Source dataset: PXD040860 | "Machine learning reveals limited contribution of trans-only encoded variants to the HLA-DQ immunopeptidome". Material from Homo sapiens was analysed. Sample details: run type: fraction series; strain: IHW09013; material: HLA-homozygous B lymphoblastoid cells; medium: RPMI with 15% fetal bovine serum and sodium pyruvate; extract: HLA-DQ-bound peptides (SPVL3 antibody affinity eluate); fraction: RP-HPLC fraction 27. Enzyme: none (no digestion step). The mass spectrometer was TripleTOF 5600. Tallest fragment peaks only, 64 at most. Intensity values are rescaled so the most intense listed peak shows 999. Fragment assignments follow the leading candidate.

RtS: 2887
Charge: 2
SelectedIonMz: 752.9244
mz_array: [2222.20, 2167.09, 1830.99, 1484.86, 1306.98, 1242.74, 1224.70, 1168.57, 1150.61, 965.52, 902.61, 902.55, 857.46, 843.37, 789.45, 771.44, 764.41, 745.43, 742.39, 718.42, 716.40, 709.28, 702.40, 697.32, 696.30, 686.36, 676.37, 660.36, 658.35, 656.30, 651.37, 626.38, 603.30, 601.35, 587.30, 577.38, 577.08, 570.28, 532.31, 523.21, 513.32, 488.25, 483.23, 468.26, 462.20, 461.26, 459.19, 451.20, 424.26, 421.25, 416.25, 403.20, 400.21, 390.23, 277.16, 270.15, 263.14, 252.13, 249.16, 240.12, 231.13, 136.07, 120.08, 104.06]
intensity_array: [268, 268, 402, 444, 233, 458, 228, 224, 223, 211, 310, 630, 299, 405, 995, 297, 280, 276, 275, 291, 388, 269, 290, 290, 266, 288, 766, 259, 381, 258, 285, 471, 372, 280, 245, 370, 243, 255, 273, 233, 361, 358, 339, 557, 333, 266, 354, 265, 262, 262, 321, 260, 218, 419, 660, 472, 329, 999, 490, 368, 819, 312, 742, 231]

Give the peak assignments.
263.14  y2
603.30  y6
716.40  y7
277.16  b2
390.23  b3
461.26  b4
532.31  b5
676.37  b7
789.45  b8
902.55  b9
1242.74  b13
488.25  y5-H2O
601.35  b6-H2O
658.35  b7-H2O
771.44  b8-H2O
1224.70  b13-H2O
249.16  a2
252.13  int. PAT-H2O
270.15  int. PAT
120.08  Imm-F
136.07  Imm-Y

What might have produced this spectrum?
LYLAASGLLPATAFP, probability 0.99

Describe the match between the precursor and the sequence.
+0.4 ppm, based on a calculated m/z of 752.9241.

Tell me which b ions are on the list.
b2, b3, b4, b5, b7, b8, b9 and b13.